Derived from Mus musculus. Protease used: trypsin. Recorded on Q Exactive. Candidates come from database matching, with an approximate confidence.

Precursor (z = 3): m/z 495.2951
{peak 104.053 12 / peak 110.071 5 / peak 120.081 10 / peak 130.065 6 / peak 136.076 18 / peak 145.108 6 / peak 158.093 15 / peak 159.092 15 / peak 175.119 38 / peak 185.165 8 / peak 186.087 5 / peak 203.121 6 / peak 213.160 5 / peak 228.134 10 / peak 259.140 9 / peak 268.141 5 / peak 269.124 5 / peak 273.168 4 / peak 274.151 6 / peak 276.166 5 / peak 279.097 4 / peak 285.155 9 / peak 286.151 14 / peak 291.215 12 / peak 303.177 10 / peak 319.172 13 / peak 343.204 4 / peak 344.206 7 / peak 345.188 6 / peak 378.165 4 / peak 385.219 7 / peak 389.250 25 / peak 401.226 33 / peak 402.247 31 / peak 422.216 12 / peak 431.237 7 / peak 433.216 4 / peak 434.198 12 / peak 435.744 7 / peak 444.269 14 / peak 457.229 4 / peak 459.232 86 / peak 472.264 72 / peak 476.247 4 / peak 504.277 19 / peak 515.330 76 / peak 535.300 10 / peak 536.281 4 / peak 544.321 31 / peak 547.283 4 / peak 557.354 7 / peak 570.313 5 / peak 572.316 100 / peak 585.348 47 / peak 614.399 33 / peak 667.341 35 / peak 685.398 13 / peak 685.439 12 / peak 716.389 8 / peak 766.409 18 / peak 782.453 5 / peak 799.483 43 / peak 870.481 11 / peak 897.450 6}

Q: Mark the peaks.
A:
175.119	y1 +R
303.177	y2 +Q
402.247	y3 +V
515.330	y4 +I
614.399	y5 +V
685.439	y6 +A
799.483	y7 +N
274.151	b1 +[iTRAQ4plex]-E
345.188	b2 +A
459.232	b3 +N
572.316	b4 +L
685.398	b5 +L
870.481	b7 +NA
158.093	y1-NH3
286.151	y2-NH3
385.219	y3-NH3
782.453	y7-NH3
431.237	a3
544.321	a4
185.165	int(VI-CO)
186.087	int(AN)
213.160	int(VI)
228.134	int(NL)
285.155	int(NAV)
145.108	whole tag

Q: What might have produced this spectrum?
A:
* [iTRAQ4plex]-EANLLNAVIVQR, probability 0.99

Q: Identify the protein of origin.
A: NSFL1 cofactor p47 (Nsfl1c, Q9CZ44), residues 357 to 368.